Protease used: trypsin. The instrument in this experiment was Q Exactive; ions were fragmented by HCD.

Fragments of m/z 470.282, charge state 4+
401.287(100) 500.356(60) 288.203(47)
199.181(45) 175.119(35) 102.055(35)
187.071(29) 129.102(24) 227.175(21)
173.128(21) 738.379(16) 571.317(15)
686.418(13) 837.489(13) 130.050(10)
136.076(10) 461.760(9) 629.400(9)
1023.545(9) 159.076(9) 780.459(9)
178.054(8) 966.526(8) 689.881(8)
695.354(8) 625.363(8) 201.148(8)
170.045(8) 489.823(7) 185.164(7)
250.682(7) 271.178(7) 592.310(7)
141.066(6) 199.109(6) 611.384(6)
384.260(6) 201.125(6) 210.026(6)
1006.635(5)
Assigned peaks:
| m/z | ion |
|---|---|
| 401.29 | y3 |
| 500.36 | y4 |
| 288.20 | y2 |
| 199.18 | a2 |
| 175.12 | y1 |
| 102.06 | Imm-E |
| 187.07 | internal GE |
| 227.18 | b2 |
| 173.13 | internal TV-CO |
| 686.42 | y6 |
| 629.40 | y5 |
| 159.08 | internal GE-CO |
| 689.88 | b13++ |
| 625.36 | b12++ |
| 201.15 | y3++ |
| 250.68 | y4++ |
| 271.18 | y2-NH3 |
| 199.11 | internal PT |
| 611.38 | y5-H2O |
| 384.26 | y3-NH3 |
| 201.13 | internal TV |
| 1006.64 | b9 |
What it could be: {"ILKKPEPTVGEGEVLIR": "99%"}
Mods: none | Formula: C85H148N22O25 | Calculated monoisotopic mass: 1877.0986 Da | Explained intensity: 73% | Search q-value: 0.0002 | Precursor neutral mass: 1877.099 Da | Residues whose order the peaks leave open: K3-V9, G10-E11